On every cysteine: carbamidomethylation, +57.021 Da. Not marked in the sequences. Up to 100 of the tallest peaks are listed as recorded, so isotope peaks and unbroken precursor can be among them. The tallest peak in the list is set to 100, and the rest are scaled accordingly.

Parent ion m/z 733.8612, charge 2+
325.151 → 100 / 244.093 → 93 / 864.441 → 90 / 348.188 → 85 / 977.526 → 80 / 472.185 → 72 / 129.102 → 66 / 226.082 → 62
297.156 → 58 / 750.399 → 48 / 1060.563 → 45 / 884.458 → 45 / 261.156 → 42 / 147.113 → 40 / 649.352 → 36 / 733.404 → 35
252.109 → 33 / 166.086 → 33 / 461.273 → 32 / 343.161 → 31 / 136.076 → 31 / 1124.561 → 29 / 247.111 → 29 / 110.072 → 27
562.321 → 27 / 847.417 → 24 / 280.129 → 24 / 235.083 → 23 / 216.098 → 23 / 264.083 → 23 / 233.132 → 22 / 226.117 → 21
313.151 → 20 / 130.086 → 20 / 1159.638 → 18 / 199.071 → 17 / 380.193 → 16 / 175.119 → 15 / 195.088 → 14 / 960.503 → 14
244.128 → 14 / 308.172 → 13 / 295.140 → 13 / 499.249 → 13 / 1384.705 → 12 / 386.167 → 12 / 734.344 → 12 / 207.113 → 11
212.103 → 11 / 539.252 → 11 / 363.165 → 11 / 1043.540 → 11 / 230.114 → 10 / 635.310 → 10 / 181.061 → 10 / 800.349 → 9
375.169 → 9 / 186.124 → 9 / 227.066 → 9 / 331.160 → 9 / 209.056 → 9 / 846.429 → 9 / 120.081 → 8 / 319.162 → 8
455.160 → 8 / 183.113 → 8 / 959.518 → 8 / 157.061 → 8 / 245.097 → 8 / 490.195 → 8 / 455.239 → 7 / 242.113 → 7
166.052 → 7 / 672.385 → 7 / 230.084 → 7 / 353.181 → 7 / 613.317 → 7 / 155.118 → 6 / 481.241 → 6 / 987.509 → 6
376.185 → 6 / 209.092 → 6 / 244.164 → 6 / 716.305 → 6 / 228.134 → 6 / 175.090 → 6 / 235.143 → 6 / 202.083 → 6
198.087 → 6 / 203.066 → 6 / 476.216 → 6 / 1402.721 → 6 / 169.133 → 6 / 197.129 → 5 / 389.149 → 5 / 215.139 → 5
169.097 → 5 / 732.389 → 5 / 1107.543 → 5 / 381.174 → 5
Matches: {"ENVM[+15.9949]LNTSTLSNK": 0.99}
Modified residues: oxidation on M4
Calculated monoisotopic mass: 1465.7083 Da
Precursor error: -0.3 ppm
Bond coverage: 11 of 12
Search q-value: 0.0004
Matched peaks:
y1-H2O	129.102
y1-NH3	130.086
y1	147.113
int(TL-H2O)	197.129
int(SN)	202.083
int(TL)	215.139
a2	216.098
b2-H2O	226.082
b2-NH3	227.066
int(LN)	228.134
b2	244.093
y2-NH3	244.128
b2 13C	245.097
int(VM[+15.9949])	247.111
y2	261.156
b3-H2O	325.151
y3-NH3	331.160
b3	343.161
y3	348.188
int(M[+15.9949]LN)	375.169
y4	461.273
b4-H2O	472.185
int(M[+15.9949]LNT)	476.216
b4	490.195
y5	562.321
y6	649.352
y7	750.399
y8-H2O	846.429
y8-NH3	847.417
y8	864.441
y9-H2O	959.518
y9-NH3	960.503
y9	977.526
y10-CH4SO	1060.563
y10-NH3	1107.543
y10	1124.561
y11-CH4SO	1159.638

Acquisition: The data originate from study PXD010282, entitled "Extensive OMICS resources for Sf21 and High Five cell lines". Species in the dataset: Spodoptera frugiperda and Trichoplusia ni. Conditions of this sample: strain: Sf21; material: cells; extract: tryptic peptides, high pH reversed-phase prefractionated; method: MaxQuant Andromeda peak list, HCD FTMS. Proteolysis was carried out with trypsin. Fragment peaks have been charge-reduced to 1+ wherever their charge could be determined.